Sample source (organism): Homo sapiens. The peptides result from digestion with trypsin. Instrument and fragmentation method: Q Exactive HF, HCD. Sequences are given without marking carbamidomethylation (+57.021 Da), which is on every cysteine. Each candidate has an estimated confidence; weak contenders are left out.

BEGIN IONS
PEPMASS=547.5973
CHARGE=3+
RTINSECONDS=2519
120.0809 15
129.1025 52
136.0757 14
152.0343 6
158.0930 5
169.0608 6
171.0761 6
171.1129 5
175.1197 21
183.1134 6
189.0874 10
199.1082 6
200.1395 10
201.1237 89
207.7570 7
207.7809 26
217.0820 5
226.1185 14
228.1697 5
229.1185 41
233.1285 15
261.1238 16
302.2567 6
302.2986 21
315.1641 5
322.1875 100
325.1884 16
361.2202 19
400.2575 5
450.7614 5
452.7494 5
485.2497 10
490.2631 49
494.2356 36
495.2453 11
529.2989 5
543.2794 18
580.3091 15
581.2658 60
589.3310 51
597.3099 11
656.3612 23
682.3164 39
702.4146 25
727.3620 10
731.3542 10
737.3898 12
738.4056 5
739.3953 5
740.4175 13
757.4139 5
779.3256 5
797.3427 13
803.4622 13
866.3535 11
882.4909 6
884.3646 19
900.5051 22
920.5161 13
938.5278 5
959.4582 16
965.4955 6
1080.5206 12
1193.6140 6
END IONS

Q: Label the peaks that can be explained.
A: y1 175.1197, y2 322.1875, y4 494.2356, y5 581.2658, y6 682.3164, y7 797.3427, y8 884.3646, b2 229.1185, b5 543.2794, b6 656.3612, b7 757.4139, b9 959.4582, y1-17 158.0930, y7-18 779.3256, y8-18 866.3535, b7-18 739.3953, a2 201.1237, int. TS-18 171.0761, int. TS 189.0874, int. AK 200.1395, int. DT 217.0820, int. AKD 315.1641, F immonium 120.0809

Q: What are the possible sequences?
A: DLAKDITSDTSGDFR
Confidence: 0.99
Likely co-fragmented peptide: KVPQVSTPTLVEVSR (3+), giving b2 228.1697, y3 361.2202, y4 490.2631, y5 589.3310, y6 702.4146, y7 803.4622, b9 938.5278